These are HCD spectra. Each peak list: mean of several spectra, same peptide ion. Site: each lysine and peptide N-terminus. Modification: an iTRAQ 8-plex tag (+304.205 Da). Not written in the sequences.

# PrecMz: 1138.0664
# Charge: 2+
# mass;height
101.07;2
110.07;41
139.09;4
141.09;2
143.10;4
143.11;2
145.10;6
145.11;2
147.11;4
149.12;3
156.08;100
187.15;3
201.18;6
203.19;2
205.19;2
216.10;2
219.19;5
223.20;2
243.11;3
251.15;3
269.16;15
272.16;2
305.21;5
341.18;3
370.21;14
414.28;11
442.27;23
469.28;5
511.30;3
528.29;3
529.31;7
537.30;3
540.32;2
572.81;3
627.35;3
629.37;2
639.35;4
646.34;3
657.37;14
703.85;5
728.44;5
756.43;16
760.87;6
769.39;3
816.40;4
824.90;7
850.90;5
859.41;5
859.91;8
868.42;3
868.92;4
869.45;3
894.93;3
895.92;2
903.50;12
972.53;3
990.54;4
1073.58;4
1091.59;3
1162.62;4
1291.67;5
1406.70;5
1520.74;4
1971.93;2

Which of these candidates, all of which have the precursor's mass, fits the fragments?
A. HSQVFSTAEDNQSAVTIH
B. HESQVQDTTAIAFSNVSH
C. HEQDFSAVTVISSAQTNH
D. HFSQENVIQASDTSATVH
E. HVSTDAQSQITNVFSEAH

Candidate A.

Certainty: 99%
Peak assignments: 156.08 -> y1; 269.16 -> y2; 370.21 -> y3; 469.28 -> y4; 540.32 -> y5; 627.35 -> y6; 869.45 -> y8; 442.27 -> b1; 529.31 -> b2; 657.37 -> b3; 756.43 -> b4; 903.50 -> b5; 990.54 -> b6; 1091.59 -> b7; 1162.62 -> b8; 1291.67 -> b9; 646.34 -> b9²⁺; 1406.70 -> b10; 703.85 -> b10²⁺; 1520.74 -> b11; 760.87 -> b11²⁺; 824.90 -> b12²⁺; 868.42 -> b13²⁺; 251.15 -> y2-H2O; 511.30 -> b2-H2O; 639.35 -> b3-H2O; 972.53 -> b6-H2O; 1073.58 -> b7-H2O; 816.40 -> b12-NH3²⁺; 859.41 -> b13-H2O²⁺; 859.91 -> b13-NH3²⁺; 894.93 -> b14-H2O²⁺; 414.28 -> a1; 629.37 -> a3; 728.44 -> a4; 216.10 -> internal SQ; 243.11 -> internal NQ; 272.16 -> internal AVT; 101.07 -> Q immonium; 110.07 -> H immonium; 305.21 -> tag ion; 868.92 -> b13²⁺ 13C